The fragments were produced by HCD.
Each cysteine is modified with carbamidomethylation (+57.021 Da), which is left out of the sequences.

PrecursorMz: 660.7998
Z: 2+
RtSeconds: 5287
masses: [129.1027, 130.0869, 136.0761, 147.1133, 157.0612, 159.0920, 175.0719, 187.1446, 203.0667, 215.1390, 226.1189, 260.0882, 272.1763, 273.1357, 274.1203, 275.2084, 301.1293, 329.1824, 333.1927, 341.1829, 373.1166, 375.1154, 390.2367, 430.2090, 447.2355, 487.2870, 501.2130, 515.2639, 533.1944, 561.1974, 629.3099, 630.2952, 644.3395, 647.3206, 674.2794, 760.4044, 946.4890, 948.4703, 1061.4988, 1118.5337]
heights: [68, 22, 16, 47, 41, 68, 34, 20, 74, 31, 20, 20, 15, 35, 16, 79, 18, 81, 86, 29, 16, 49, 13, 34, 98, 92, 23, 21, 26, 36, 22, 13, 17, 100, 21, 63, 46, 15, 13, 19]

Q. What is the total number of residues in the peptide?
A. It has 11 residues.

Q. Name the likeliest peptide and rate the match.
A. SDGDWICPDKK (99%)

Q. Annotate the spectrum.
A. y1+ +K = 147.1133 | y2+ +K = 275.2084 | y3+ +D = 390.2367 | y4+ +P = 487.2870 | y5+ +C = 647.3206 | y6+ +I = 760.4044 | y7+ +W = 946.4890 | y9+ +GD = 1118.5337 | b2+ +SD = 203.0667 | b3+ +G = 260.0882 | b4+ +D = 375.1154 | b5+ +W = 561.1974 | b6+ +I = 674.2794 | y1-H2O+ = 129.1027 | y1-NH3+ = 130.0869 | y5-H2O+ = 629.3099 | y5-NH3+ = 630.2952 | a2+ = 175.0719 | internal IC = 274.1203 | internal PDK = 341.1829 | internal CPD = 373.1166 | internal CPDK = 501.2130 | imm(W) = 159.0920

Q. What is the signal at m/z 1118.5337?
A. At m/z 1118.5337 the ion is y9+, which denotes the last 9 residues (GDWICPDKK), charge 1+.